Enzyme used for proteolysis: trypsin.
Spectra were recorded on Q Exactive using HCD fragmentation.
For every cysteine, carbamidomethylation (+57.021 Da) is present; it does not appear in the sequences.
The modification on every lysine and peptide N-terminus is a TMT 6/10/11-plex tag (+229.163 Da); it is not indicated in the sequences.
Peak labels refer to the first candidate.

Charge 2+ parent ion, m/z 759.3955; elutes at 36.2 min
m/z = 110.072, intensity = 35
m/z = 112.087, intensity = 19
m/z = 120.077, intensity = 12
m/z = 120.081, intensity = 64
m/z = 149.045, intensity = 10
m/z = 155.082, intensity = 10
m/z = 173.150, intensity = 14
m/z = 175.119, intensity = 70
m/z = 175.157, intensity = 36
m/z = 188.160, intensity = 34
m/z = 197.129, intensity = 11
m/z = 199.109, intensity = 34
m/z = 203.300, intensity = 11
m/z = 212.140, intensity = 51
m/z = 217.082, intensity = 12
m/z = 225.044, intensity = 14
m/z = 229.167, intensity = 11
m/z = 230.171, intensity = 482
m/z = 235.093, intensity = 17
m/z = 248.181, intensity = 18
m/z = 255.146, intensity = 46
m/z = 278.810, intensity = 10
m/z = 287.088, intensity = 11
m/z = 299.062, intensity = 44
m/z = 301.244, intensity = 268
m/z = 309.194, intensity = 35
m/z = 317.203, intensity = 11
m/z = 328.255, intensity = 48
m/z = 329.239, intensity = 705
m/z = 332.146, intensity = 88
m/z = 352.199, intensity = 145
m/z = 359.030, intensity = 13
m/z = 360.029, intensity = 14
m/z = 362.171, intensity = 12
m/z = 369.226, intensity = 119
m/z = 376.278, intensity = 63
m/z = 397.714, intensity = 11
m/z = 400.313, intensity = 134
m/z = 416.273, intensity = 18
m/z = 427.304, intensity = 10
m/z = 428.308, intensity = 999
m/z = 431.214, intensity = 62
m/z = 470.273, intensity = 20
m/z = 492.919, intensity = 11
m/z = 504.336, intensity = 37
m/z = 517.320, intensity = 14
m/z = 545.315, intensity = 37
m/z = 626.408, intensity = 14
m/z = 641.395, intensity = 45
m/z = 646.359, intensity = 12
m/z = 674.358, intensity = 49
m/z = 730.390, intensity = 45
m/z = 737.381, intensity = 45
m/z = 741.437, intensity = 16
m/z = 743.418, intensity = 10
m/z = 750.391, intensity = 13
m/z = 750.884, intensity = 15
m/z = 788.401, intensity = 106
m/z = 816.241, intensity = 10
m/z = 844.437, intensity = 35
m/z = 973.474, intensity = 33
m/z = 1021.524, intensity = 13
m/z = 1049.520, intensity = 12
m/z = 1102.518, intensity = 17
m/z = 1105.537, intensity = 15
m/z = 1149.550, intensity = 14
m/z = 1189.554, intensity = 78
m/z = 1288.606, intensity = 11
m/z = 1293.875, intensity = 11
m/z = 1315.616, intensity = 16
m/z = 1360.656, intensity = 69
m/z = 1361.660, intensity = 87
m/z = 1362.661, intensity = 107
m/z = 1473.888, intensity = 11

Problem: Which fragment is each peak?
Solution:
  175.119 y1
  369.226 y3
  470.273 y4
  730.390 y6
  844.437 y7
  973.474 y8
  1102.518 y9
  1189.554 y10
  329.239 b1
  416.273 b2
  545.315 b3
  674.358 b4
  788.401 b5
  255.146 y2-NH3
  352.199 y3-NH3
  301.244 a1
  517.320 a3
  646.359 a4
  750.391 prec-H2O++
  750.884 prec-NH3++
  362.171 int. PYT
  112.087 Imm-R-NH3
  230.171 whole tag

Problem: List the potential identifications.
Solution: VSEENPYTPPR (confidence 99%)

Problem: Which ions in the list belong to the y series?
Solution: y1, y3, y4, y6, y7, y8, y9 and y10.

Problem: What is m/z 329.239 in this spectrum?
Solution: The ion at m/z 329.239 is b1, corresponding to the first residue (V), charge 1+.